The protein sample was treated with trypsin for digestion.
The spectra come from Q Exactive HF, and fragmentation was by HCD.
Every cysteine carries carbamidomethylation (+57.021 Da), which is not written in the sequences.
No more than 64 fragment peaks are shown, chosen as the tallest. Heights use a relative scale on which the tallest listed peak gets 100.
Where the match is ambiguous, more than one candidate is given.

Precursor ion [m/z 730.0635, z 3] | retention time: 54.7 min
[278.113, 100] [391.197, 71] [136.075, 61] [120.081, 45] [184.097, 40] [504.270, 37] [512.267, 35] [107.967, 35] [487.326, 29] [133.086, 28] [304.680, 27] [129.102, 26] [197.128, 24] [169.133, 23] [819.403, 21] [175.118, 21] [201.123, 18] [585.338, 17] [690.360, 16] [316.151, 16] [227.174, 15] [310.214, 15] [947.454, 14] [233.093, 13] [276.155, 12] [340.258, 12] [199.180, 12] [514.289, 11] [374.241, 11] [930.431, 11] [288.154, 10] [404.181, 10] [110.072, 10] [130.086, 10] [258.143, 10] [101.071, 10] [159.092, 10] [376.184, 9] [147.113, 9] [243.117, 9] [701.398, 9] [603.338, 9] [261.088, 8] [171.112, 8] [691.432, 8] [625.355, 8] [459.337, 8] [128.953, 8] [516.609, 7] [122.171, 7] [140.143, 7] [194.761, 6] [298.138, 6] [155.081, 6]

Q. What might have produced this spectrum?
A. YNIIPVLSDILQESVK[+100.0160]EK (near certain, 99%)

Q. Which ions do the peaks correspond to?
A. 147.11 = y1; 276.16 = y2; 504.27 = y3; 603.34 = y4; 690.36 = y5; 819.40 = y6; 947.45 = y7; 278.11 = b2; 391.20 = b3; 129.10 = y1-18; 130.09 = y1-17; 258.14 = y2-18; 930.43 = y7-17; 261.09 = b2-17; 298.14 = LSD-18 internal; 310.21 = IPV internal; 316.15 = LSD internal; 512.27 = PVLSD internal; 625.36 = PVLSDI internal; 101.07 = Q immonium; 136.08 = Y immonium